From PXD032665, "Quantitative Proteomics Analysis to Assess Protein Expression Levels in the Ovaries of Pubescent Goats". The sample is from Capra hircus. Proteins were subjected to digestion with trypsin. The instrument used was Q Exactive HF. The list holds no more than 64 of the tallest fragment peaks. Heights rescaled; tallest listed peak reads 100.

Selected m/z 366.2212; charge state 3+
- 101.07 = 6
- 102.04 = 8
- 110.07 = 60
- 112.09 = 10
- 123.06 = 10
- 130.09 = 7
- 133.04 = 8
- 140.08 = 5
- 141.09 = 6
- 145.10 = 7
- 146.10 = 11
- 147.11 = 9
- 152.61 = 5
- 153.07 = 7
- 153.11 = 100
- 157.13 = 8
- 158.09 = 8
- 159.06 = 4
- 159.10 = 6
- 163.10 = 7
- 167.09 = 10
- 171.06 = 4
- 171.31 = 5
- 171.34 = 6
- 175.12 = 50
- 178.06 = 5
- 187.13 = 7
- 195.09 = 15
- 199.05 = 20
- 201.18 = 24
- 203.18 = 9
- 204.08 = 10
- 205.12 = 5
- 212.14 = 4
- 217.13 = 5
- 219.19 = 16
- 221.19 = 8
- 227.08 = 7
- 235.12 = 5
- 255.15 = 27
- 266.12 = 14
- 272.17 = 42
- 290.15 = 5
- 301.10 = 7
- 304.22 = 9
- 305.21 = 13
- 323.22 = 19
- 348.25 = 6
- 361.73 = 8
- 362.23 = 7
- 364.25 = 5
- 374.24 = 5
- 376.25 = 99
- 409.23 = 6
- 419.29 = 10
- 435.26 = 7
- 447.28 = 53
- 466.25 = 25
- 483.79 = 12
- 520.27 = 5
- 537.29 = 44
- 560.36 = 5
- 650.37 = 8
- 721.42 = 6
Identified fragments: 175.12 = y1 | 272.17 = y2 | 409.23 = y3 | 205.12 = y3^2 | 466.25 = y4 | 537.29 = y5 | 650.37 = y6 | 721.42 = y7 | 376.25 = b1 | 447.28 = b2 | 560.36 = b3 | 158.09 = y1-NH3 | 255.15 = y2-NH3 | 520.27 = y5-NH3 | 348.25 = a1 | 419.29 = a2 | 167.09 = GH-CO internal | 195.09 = GH internal | 235.12 = HP internal | 266.12 = AGH internal | 110.07 = immonium H | 112.09 = immonium R-NH3 | 305.21 = intact tag
What it could be: {"[iTRAQ8plex]-AALAGHPR": "confident"}
Modifications: an iTRAQ 8-plex tag on the N-terminus | Chemical formula: C41[13C]7H81N16[15N]O12 | Calculated monoisotopic mass: 1095.6456 Da | Precursor error: -3.5 ppm | Cleavages seen: 7 of 7 | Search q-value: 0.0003 | Species: Capra hircus | Observed mass: 1095.642 Da | Residues the ladder does not order: none